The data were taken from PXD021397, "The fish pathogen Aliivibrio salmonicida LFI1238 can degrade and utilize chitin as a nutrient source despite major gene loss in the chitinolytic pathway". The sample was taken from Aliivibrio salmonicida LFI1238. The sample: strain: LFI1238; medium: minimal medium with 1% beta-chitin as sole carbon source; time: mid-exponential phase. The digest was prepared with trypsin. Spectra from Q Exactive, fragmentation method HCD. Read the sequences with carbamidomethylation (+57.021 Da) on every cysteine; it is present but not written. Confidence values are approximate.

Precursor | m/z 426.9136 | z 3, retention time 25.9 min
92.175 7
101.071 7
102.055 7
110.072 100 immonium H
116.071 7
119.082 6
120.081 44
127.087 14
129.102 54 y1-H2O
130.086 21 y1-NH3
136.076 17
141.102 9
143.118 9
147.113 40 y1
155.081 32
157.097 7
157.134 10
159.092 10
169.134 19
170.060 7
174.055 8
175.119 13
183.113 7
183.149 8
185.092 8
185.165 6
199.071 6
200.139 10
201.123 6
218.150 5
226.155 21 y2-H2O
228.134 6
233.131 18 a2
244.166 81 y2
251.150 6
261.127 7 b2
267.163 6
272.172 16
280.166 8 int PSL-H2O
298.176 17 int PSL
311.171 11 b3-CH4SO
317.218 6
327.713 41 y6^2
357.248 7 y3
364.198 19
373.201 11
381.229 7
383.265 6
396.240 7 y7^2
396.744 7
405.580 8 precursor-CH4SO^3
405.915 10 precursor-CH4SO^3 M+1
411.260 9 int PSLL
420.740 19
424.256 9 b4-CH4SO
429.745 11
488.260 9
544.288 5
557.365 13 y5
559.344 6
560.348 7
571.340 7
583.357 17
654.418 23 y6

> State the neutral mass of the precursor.
1277.719 Da, which is the difference m/z − 1.00728 multiplied by 3.

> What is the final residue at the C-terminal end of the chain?
Lysine, symbol K.

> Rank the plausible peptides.
M[Oxidation]LNIHPSLLPK
Confidence: confident
Close rivals: nothing close

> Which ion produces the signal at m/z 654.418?
You are looking at y6 at m/z 654.418, which corresponds to the last 6 residues (PSLLPK), charge 1+.

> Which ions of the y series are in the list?
y1, y2, y3, y5, y6 and y7.

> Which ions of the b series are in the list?
b2.